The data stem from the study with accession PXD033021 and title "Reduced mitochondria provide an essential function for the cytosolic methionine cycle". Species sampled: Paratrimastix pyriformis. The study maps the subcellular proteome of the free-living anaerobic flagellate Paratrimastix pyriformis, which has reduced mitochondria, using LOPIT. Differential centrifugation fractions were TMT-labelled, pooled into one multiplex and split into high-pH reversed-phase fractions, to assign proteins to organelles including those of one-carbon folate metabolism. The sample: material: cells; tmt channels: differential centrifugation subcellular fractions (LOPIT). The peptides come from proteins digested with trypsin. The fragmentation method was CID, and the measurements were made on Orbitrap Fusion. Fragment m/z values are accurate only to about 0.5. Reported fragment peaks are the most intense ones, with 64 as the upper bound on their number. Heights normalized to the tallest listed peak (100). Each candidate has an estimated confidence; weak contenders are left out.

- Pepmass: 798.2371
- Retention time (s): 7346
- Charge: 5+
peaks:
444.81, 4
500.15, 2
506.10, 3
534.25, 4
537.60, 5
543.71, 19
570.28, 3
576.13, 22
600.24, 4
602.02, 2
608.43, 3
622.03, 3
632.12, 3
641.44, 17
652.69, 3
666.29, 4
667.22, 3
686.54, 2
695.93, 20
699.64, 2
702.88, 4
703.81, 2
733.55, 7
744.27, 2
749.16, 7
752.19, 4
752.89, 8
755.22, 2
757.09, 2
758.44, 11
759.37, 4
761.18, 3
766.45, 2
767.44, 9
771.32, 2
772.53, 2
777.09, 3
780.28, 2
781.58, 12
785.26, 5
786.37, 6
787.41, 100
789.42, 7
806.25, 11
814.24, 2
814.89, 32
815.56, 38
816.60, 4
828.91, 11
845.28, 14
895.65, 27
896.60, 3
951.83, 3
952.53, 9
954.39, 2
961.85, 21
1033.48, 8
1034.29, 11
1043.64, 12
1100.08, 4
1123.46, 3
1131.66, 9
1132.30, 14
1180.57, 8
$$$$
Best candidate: [+229.1629]-K[+229.1629]K[+229.1629]EEEPSLPPVYITNAVTEIYLGQGAHC[+57.0215]R
Confidence: very strong
Formula: C170[13C]12H291N42[15N]3O52S; Calculated monoisotopic mass: 3986.1544 Da; Precursor mass error: -1.3 ppm; Backbone bonds with an ion: 8 of 28; From protein: cysteine desulfurase (PAPYR_904, A0ABQ8UT33); Position in protein: 265-293; Residues the ladder does not order: K1-S7, P10-V11, Y12-T14, N15-A16, V17-L22, G23-Q24, G25-R29
Fragment assignments: {"600.24": "y5", "758.44": "b7++", "767.44": "b14+++ or y7-H2O", "785.26": "y7", "787.41": "y21+++", "814.89": "b8++", "828.91": "b16+++", "845.28": "y15++", "895.65": "y16++ or b18+++", "961.85": "b11++", "1033.48": "y18++", "1131.66": "y20++"}